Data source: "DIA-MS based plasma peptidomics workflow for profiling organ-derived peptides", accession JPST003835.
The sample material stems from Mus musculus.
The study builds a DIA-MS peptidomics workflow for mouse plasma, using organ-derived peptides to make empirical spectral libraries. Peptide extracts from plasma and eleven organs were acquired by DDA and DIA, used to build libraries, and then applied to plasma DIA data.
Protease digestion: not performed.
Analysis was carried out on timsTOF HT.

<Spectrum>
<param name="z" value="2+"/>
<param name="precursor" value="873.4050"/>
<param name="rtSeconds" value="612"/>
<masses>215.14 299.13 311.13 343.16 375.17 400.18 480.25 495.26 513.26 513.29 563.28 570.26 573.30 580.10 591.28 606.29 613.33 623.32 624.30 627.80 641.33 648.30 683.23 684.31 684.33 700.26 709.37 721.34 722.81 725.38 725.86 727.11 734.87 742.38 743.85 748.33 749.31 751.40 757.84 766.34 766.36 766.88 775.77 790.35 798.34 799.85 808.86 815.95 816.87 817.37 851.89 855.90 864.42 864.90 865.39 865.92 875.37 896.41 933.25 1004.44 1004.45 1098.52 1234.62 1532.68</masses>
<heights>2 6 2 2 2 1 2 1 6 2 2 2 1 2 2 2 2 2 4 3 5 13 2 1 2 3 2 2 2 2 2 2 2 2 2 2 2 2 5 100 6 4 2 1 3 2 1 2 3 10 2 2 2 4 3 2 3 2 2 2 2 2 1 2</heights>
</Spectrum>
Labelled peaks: 591.28 y5, 648.30 y6 +G, 1004.45 y10, 766.34 y16++, 816.87 y17++ +T, 215.14 b2 +IT, 513.26 b5 +PNS, 641.33 b7 +GA, 742.38 b8 +T, 1098.52 b12, 757.84 y16-NH3++, 495.26 b5-H2O, 623.32 b7-H2O, 624.30 b7-NH3, 896.41 b10-NH3, 725.86 b16-NH3++, 613.33 a7, 864.42 prec-H2O++, 864.90 prec-NH3++, 299.13 internal PNS, 400.18 internal TPNS
Sequence: ITPNSGATGNNAGPKSME (90%)
Calculated monoisotopic mass: 1744.8050 Da
Explained intensity: 64%
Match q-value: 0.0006
Neutral mass: 1744.795 Da
Stretches of unproven order: P3-S5, G6-A7, G9-A12, P14-E18